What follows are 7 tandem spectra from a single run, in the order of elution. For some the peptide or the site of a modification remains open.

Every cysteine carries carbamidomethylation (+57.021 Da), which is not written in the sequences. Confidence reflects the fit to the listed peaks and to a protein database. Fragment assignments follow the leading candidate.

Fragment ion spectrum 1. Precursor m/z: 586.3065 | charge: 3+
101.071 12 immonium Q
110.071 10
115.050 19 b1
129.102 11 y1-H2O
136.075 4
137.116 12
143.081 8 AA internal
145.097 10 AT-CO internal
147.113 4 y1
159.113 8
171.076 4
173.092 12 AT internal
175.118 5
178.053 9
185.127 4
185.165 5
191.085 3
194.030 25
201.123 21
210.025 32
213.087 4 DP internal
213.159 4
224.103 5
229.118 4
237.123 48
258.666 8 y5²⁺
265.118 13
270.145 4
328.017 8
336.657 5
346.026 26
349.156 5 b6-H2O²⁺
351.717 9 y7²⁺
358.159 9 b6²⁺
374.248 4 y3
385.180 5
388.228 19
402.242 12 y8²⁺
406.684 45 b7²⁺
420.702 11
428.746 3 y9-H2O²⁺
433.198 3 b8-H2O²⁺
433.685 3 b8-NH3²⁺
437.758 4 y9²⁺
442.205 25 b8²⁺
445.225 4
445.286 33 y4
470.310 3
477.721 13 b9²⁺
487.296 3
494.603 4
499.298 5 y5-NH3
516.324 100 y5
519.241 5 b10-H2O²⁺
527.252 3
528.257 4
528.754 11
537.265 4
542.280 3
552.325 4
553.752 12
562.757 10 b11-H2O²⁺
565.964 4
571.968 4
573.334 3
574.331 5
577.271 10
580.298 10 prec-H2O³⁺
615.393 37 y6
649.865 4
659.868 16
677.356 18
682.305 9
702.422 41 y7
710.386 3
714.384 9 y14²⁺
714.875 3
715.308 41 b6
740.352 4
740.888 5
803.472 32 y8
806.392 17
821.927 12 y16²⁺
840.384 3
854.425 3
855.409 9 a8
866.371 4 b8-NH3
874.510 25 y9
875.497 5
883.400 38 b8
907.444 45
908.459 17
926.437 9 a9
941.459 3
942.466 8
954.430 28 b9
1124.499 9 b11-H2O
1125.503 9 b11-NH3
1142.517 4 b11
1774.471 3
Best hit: (carb)-ASQNRDPAATSVAAARK
Est. probability: 0.99
Residues whose order the peaks leave open: S2-Q3, N4-D6, A15-R16

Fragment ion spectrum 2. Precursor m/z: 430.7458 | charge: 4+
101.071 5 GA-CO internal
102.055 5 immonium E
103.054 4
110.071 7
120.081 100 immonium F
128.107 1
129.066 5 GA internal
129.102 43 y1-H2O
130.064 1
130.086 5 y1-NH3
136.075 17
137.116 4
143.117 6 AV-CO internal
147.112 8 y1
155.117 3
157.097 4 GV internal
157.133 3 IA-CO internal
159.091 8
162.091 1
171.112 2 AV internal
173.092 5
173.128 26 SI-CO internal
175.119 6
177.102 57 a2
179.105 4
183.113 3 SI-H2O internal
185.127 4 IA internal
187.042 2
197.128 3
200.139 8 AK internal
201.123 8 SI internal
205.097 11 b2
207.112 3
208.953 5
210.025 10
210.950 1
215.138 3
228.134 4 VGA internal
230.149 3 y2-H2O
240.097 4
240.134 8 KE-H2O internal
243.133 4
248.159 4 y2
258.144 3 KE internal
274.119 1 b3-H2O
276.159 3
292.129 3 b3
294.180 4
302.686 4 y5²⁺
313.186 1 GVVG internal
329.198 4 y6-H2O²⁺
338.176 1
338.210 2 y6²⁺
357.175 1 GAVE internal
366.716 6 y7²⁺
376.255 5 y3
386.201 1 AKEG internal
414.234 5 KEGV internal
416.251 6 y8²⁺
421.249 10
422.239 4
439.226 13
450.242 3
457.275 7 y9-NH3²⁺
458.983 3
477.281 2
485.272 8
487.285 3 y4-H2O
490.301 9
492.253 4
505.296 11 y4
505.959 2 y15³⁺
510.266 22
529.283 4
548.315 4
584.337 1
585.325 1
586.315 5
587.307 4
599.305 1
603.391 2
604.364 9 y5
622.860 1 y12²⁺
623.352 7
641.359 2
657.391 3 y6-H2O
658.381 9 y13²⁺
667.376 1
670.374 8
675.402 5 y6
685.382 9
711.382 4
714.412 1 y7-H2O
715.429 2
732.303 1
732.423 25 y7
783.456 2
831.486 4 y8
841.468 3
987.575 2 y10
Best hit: GFSIAKEGVVGAVEKTK
Est. probability: 0.99
Residues whose order the peaks leave open: G1-F2, K6-E7, G8-V9

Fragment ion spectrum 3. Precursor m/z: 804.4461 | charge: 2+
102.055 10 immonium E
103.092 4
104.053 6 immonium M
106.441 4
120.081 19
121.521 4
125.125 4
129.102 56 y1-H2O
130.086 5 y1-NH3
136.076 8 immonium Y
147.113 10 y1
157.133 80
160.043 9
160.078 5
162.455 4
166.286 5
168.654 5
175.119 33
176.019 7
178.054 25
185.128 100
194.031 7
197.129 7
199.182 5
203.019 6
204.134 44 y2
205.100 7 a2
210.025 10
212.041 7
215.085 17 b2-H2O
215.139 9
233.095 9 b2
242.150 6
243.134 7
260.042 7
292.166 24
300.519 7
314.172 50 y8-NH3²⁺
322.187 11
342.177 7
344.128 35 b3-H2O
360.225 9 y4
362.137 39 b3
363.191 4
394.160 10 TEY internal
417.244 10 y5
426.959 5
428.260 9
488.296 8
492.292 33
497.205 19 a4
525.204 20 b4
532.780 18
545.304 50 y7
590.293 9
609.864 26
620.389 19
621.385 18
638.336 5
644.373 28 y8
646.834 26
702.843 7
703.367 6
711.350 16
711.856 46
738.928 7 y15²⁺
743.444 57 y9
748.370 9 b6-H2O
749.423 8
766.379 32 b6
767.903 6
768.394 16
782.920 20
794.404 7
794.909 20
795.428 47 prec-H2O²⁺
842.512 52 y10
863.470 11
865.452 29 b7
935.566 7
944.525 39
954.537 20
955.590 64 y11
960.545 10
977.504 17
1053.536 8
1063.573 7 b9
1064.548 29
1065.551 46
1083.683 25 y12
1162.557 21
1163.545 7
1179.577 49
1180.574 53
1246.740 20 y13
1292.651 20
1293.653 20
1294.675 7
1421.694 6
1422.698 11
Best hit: MTEYKLVVVGAGGVGK
Est. probability: 0.99
Residues whose order the peaks leave open: G10-A11, G13-V14

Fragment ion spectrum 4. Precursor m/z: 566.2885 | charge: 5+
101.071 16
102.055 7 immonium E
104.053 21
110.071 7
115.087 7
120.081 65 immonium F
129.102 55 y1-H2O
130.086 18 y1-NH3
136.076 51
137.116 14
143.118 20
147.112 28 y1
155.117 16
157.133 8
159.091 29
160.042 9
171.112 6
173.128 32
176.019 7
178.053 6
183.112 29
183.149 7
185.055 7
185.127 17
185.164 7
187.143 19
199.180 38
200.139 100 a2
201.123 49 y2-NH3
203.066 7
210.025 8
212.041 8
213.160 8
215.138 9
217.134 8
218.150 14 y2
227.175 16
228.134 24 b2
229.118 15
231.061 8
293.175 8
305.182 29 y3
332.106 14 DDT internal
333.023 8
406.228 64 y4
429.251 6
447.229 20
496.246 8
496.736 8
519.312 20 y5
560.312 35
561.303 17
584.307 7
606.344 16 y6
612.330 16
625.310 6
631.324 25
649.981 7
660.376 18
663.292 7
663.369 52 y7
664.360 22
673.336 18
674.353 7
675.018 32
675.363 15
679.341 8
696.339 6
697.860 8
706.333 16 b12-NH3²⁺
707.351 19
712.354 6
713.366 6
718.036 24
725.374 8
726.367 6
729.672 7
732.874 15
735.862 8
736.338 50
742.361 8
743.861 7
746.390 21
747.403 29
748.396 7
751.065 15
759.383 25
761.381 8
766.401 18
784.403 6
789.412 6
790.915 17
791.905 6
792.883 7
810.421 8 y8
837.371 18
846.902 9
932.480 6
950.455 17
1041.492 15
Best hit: NLDDTIDDEKLRKEFSPFGSITSAK picked at isotope +1
Est. probability: 0.75
Alternatives: N(deam)LDDTIDDEKLRKEFSPFGSITSAK (prob. 0.15)
The extra dalton could be deamidation or an isotope peak.

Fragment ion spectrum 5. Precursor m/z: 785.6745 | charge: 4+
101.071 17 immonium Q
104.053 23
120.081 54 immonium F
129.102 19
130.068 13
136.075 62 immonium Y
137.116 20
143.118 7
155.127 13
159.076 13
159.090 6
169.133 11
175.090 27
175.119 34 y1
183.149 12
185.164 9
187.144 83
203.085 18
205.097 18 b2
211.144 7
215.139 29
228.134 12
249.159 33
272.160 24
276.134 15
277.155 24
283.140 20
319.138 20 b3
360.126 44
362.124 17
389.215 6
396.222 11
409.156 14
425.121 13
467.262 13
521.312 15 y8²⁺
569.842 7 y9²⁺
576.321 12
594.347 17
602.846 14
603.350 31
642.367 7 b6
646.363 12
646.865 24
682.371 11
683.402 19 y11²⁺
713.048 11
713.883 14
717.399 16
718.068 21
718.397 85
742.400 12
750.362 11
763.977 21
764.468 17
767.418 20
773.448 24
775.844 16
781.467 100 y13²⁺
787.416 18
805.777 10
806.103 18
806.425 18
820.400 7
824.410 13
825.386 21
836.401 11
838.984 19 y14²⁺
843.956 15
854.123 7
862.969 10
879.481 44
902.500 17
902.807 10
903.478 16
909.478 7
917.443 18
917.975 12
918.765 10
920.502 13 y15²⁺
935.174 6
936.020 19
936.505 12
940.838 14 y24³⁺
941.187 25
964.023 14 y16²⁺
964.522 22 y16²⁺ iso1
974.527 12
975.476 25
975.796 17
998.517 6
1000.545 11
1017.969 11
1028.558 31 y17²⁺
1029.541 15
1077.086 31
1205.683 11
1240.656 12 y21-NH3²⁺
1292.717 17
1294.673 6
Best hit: FGNPLLVQDVESYDPVLNPVLNREVRR picked at isotope +1
Est. probability: 0.90
Residues whose order the peaks leave open: F1-G2, P4-L6, V7-V10, P15-V16, L17-N18, V20-R26

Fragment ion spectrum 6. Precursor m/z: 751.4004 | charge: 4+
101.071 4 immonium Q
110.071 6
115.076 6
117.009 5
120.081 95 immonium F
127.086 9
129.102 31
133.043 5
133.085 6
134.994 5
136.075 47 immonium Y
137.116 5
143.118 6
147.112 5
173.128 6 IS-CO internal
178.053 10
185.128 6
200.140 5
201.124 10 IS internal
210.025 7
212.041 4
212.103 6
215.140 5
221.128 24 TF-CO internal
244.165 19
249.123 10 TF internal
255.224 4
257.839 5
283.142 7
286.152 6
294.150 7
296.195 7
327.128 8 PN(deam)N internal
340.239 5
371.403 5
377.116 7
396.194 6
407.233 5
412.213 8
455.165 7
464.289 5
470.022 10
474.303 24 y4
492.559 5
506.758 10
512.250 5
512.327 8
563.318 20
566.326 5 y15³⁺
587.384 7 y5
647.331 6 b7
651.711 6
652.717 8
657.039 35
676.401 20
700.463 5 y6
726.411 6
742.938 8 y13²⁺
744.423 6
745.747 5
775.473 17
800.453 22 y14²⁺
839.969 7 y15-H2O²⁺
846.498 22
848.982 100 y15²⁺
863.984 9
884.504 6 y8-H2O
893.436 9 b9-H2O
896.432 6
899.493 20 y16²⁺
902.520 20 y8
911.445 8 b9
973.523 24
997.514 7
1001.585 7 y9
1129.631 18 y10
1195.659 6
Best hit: STKTGTAYTFFTPN(deam)NIKQVSDLISVLR
Est. probability: 0.75
Alternatives: STKTGTAYTFFTPNN(deam)IKQVSDLISVLR (prob. 0.10); STKTGTAYTFFTPNNIKQ(deam)VSDLISVLR (prob. 0.05)
These differ only in where the modification sits.

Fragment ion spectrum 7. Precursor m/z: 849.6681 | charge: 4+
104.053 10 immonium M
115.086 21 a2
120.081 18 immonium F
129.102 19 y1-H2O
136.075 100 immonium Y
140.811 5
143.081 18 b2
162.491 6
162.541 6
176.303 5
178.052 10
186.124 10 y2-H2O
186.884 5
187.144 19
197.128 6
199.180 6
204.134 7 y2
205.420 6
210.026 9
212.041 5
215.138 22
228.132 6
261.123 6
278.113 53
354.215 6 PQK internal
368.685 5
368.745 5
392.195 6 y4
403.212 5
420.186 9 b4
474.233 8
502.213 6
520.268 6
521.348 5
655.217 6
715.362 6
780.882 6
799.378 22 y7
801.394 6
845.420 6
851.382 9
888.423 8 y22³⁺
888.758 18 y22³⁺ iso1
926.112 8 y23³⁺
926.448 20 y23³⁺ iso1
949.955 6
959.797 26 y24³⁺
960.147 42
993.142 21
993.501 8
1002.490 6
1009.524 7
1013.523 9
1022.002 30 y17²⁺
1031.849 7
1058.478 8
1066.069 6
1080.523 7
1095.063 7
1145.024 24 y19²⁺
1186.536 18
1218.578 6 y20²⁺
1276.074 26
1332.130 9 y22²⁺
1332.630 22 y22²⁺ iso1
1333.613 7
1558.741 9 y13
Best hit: AAYNVTLLNFMDPQKMPYLKEEPYFGMGK
Est. probability: 0.90
Residues whose order the peaks leave open: Y3-N4, L8-N9, M11-D12, P13-M16, P17-E22, P23-F25, G26-M27, G28-K29

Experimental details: Species sampled: Homo sapiens. A method paper presenting a Bayesian model for differential expression in labelling-based quantitative proteomics, which analyses peptide-level ratios. These runs belong to a benchmark in which the UPS1 standard protein mixture was spiked in at different amounts, so the differential expression states are known. Proteolytic enzyme: trypsin. Fragmentation | HCD.